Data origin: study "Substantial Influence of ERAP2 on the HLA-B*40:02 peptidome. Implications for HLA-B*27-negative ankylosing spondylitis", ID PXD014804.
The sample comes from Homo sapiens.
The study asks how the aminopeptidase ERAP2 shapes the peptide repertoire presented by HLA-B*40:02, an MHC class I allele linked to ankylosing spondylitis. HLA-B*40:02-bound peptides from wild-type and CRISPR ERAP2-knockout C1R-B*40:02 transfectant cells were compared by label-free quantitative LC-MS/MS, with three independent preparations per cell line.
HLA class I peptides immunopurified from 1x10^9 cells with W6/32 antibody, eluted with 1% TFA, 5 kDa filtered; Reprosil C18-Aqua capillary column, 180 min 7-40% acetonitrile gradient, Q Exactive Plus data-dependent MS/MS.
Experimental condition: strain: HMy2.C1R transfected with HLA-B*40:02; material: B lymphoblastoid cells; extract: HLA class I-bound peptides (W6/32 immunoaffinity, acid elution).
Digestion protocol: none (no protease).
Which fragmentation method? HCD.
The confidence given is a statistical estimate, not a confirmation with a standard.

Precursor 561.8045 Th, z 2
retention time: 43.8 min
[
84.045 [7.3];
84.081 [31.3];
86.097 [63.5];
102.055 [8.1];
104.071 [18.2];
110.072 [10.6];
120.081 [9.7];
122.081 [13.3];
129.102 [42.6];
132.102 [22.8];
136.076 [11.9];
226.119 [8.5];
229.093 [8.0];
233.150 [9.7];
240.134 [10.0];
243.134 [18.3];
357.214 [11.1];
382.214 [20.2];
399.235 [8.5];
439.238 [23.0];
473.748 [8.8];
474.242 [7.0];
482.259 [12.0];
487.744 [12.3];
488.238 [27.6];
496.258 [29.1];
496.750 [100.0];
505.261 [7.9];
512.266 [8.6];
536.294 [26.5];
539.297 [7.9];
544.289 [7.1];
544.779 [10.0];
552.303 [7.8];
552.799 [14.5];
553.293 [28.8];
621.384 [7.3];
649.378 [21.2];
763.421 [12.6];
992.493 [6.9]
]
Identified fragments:
132.102 y_1
399.235 b_3
536.294 b_4
649.378 b_5
763.421 b_6
382.214 b_6++
439.238 b_7++
496.258 b_8++
487.744 b_8-NH3++
621.384 a_5
552.799 precursor-H2O++
553.293 precursor-NH3++
229.093 internal NN
243.134 internal EL
84.045 imm. E-H2O
86.097 imm. L/I
102.055 imm. E
110.072 imm. H
Peptide: RELHLNNNL (near certain)
Bond coverage: 6 of 8; Protein: CCR4-NOT transcription complex subunit 6 (CNOT6, Q9ULM6); Species: Homo sapiens; Observed mass: 1121.594 Da; Order not shown by the fragments: R1-L3